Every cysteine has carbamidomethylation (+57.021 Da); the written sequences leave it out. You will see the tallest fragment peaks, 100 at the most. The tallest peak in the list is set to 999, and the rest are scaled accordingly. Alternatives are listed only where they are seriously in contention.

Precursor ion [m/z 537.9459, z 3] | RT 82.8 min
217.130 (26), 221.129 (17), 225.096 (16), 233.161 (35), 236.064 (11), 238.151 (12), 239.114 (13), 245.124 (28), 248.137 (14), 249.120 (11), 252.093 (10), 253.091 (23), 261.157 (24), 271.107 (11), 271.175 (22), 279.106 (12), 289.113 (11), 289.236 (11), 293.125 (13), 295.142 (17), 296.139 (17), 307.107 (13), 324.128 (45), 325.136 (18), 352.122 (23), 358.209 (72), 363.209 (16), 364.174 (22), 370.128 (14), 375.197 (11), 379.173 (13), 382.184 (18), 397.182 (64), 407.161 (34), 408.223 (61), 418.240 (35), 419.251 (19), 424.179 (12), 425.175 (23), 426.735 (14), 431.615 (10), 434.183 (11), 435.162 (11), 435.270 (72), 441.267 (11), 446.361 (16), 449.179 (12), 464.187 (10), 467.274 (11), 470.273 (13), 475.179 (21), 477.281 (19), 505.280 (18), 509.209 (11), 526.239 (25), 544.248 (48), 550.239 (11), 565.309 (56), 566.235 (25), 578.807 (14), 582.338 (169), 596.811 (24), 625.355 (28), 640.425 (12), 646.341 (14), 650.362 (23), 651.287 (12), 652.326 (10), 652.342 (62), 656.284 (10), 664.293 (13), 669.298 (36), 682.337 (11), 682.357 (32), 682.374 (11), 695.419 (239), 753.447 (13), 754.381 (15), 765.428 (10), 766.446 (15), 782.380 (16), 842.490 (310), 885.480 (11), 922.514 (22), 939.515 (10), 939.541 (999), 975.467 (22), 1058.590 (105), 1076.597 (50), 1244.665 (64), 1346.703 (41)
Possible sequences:
* TFTADHPFLFFIR 99%
Mods: none
Formula: C80H110N18O18
Calculated monoisotopic mass: 1610.8245 Da
Mass error: -5.4 ppm
Explained intensity: 67%
Backbone bonds with an ion: 7 of 12
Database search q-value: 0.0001
Neutral mass: 1610.816 Da
Peak assignments: a2 at 221.129; int DH-CO at 225.096; int FL-CO at 233.161; b2 at 249.120; int DH at 253.091; int FL at 261.157; y2-NH3 at 271.175; int FF at 295.142; int ADH at 324.128; int PFL at 358.209; int HPF at 382.184; int FLF at 408.223; y3-NH3 at 418.240; int TADH at 425.175; y3 at 435.270; y7 2+ at 470.273; int PFLF at 505.280; y4-NH3 at 565.309; y4 at 582.338; int PFLFF at 652.342; y11 2+ at 682.357; y5 at 695.419; int PFLFFI at 765.428; y6 at 842.490; y7-NH3 at 922.514; y7 at 939.541; y8 at 1076.597

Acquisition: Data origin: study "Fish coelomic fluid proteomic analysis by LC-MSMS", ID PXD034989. Digested with trypsin. Measured on timsTOF Pro.